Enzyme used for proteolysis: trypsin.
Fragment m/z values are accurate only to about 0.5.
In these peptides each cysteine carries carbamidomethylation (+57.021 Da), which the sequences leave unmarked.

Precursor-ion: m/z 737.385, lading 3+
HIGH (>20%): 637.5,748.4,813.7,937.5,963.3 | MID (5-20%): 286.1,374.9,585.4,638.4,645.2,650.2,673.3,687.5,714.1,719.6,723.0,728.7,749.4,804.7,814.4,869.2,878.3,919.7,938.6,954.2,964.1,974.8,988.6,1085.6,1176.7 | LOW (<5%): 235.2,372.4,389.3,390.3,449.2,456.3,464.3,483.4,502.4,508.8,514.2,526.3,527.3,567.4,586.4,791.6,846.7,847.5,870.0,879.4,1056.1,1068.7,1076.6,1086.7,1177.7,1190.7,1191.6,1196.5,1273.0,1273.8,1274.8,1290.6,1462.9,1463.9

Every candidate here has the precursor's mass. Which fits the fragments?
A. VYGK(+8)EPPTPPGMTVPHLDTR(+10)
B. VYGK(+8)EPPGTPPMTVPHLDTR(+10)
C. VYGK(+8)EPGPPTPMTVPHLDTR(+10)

B, namely VYGK(+8)EPPGTPPMTVPHLDTR(+10).

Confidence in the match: 0.99
Fragment matches:
mz,ion
637.5,y11 2+
813.7,y15 2+
963.3,b18 2+
937.5,b9
748.4,y6
585.4,b5
723.0,b14-H2O 2+
974.8,y18 2+
938.6,b9 13C
286.1,y2
804.7,y15-H2O 2+
954.2,b18-H2O 2+
869.2,y16-H2O 2+
749.4,y6 13C
1176.7,y10
374.9,y6 2+
878.3,y16 2+
847.5,y7
567.4,b5-H2O
508.8,b10-H2O 2+
586.4,b5 13C
1273.8,y11
1177.7,y10 13C
456.3,b4
1056.1,y19 2+
1462.9,b14
1274.8,y11 13C
235.2,a2
514.2,y4
1463.9,b14 13C